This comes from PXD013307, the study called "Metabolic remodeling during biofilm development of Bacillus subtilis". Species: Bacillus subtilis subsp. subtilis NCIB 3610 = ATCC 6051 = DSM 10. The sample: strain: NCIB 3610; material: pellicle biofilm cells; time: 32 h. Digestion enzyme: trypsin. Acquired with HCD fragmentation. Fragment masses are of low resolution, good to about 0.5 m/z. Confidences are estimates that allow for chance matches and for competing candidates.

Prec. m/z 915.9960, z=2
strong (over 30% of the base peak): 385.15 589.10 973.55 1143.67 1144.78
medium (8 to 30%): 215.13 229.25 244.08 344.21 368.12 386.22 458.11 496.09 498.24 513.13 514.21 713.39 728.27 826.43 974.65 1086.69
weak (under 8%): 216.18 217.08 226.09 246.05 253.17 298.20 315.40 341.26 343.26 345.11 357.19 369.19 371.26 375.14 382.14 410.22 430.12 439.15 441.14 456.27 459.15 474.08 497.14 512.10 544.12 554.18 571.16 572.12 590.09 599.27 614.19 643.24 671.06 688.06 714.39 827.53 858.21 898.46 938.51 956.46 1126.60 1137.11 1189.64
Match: DVENMVGLFINTIPIR, very high, 99%
Modified residues: none; Bond coverage: 12 of 15; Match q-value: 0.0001; From protein: Plipastatin synthase subunit C (ppsC, P39847); Observed mass: 1829.977 Da; Stretches of unproven order: D1-V2, P14-R16
Ion assignments: 385.15 -> y3, 498.24 -> y4, 599.27 -> y5, 713.39 -> y6, 826.43 -> y7, 973.55 -> y8, 1086.69 -> y9, 1143.67 -> y10, 215.13 -> b2, 344.21 -> b3, 458.11 -> b4, 589.10 -> b5, 368.12 -> y3-NH3, 956.46 -> y8-NH3, 1126.60 -> y10-NH3, 441.14 -> b4-NH3, 571.16 -> b5-H2O, 572.12 -> b5-NH3, 728.27 -> b7-NH3, 430.12 -> a4, 386.22 -> y3 13C, 459.15 -> b4 13C, 590.09 -> b5 13C, 714.39 -> y6 13C, 827.53 -> y7 13C, 974.65 -> y8 13C, 1144.78 -> y10 13C